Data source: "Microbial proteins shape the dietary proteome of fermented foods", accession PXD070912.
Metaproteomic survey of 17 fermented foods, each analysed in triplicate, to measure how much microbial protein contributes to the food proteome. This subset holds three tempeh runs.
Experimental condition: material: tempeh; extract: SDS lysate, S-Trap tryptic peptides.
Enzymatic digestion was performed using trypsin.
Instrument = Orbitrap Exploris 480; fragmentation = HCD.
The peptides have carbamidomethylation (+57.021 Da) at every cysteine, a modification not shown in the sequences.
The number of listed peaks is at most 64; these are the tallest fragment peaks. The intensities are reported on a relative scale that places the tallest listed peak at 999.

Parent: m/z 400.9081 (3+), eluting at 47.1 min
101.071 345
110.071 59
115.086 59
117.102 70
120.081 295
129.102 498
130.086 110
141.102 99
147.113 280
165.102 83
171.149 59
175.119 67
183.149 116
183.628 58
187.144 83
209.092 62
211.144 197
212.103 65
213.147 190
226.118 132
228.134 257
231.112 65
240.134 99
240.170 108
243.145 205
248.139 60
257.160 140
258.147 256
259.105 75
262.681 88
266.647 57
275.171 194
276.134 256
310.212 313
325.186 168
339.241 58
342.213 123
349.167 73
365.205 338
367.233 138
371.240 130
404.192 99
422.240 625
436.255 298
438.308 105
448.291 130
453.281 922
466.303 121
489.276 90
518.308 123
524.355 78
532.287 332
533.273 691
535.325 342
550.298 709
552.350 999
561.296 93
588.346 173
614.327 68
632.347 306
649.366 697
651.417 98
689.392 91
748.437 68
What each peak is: 147.113 [y1 +K]; 275.171 [y2 +Q]; 422.240 [y3 +F]; 550.298 [y4 +Q]; 649.366 [y5 +V]; 325.186 [y5^2+]; 748.437 [y6 +V]; 243.145 [b2 +NK]; 453.281 [b4 +PL]; 552.350 [b5 +V]; 651.417 [b6 +V]; 129.102 [y1-H2O]; 130.086 [y1-NH3]; 257.160 [y2-H2O]; 258.147 [y2-NH3]; 532.287 [y4-H2O]; 533.273 [y4-NH3]; 226.118 [b2-NH3]; 436.255 [b4-NH3]; 535.325 [b5-NH3]; 524.355 [a5]; 183.149 [int PL-CO]; 211.144 [int PL]; 228.134 [int VQ]; 248.139 [int QF-CO]; 276.134 [int QF]; 310.212 [int PLV]; 339.241 [int KPL]; 404.192 [int QFQ]; 438.308 [int KPLV]; 101.071 [immonium Q]; 120.081 [immonium F]
Leading candidate: NKPLVVQFQK (firm, 99%)
Elemental formula: C56H93N15O14; Monoisotopic mass: 1199.7026 Da; Precursor error: -0.1 ppm; Bond coverage: 7 of 9; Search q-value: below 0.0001